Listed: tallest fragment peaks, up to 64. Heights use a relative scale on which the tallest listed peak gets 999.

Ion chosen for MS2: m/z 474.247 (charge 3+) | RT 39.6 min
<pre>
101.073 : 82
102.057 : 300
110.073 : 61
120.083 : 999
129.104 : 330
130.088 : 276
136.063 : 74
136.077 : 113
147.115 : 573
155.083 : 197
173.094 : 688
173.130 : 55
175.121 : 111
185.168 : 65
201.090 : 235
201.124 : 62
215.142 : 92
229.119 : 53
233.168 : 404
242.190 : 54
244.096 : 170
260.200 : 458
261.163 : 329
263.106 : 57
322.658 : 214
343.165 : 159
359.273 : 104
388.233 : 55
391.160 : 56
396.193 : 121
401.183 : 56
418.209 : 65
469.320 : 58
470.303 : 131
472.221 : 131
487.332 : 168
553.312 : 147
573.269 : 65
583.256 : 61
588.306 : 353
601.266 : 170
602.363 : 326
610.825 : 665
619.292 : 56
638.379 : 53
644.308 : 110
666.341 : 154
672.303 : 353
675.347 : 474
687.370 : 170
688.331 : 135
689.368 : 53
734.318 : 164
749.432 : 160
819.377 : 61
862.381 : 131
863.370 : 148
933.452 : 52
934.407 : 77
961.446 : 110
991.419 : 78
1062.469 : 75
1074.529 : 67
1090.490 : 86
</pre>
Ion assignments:
| m/z | ion |
|---|---|
| 147.12 | y1 |
| 260.20 | y2 |
| 359.27 | y3 |
| 487.33 | y4 |
| 602.36 | y5 |
| 749.43 | y6 |
| 553.31 | y9++ |
| 610.83 | y10++ |
| 675.35 | y11++ |
| 201.09 | b2 |
| 472.22 | b4 |
| 601.27 | b5 |
| 672.30 | b6 |
| 819.38 | b7 |
| 934.41 | b8 |
| 1062.47 | b9 |
| 129.10 | y1-H2O |
| 130.09 | y1-NH3 |
| 242.19 | y2-H2O |
| 469.32 | y4-H2O |
| 470.30 | y4-NH3 |
| 666.34 | y11-H2O++ |
| 583.26 | b5-H2O |
| 401.18 | b7-H2O++ |
| 173.09 | a2 |
| 573.27 | a5 |
| 644.31 | a6 |
| 244.10 | internal DQ |
| 263.11 | internal FD |
| 343.17 | internal DQV |
| 101.07 | Imm-Q |
| 102.06 | Imm-E |
| 120.08 | Imm-F |
Interpretation: AEDREAFDQVIK (very strong, 99%)
Modified residues: none
Formula: C61H97N17O22
Calculated mass: 1419.6994 Da
Intensity explained: 68%
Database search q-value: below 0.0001

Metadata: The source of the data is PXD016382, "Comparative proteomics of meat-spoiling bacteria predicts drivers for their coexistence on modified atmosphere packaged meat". Recorded for this sample: material: bacterial cells; medium: meat simulation medium; time: exponential growth phase. Digestion was done with trypsin. Instrument used: Q Exactive HF-X. Fragmentation used: HCD.